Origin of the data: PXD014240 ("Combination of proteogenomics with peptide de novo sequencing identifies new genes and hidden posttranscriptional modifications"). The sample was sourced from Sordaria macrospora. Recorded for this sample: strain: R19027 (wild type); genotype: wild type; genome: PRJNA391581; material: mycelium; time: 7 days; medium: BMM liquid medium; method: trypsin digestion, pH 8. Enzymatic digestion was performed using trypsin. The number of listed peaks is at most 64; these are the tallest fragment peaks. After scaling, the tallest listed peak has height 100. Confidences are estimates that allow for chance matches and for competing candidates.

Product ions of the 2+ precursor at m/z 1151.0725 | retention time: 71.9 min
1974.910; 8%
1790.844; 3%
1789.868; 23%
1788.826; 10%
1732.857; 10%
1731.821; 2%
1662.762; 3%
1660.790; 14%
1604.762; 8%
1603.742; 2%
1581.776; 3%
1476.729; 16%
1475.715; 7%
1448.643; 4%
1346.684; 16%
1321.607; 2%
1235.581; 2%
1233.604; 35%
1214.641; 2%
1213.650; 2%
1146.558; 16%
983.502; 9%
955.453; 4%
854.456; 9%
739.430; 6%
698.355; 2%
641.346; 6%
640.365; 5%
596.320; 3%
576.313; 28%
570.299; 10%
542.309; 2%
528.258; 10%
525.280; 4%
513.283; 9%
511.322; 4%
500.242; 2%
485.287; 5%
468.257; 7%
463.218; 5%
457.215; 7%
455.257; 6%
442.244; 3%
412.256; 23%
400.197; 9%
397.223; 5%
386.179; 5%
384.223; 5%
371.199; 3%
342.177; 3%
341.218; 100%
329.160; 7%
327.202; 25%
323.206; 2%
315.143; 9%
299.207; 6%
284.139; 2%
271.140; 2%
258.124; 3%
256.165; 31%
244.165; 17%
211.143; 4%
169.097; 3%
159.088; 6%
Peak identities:
- y2, 244.17
- y3, 341.22
- y4, 412.26
- y5, 511.32
- y6, 640.37
- y7, 739.43
- y8, 854.46
- y9, 983.50
- y10, 1146.56
- y11, 1233.60
- y12, 1346.68
- y13, 1475.72
- y15, 1660.79
- y16, 1731.82
- y18, 1974.91
- b3, 256.17
- b4, 327.20
- b5, 513.28
- b6, 570.30
- b7, 641.35
- b8, 698.36
- b10, 955.45
- b17, 1790.84
- y3-18, 323.21
- a4, 299.21
- a5, 485.29
- a6, 542.31
- internal AP, 169.10
- internal AW, 258.12
- internal AWG, 315.14
- internal AWGA, 386.18
- internal AIAW, 442.24
Potential peptides:
* AAIAWGAGQELSYEDVEVAPPK	99%
Modifications: none; Calculated monoisotopic mass: 2300.1325 Da; Share of listed intensity explained: 66%; Neutral mass: 2300.130 Da; Order not fixed by the main ion series: A1-I3, P21-K22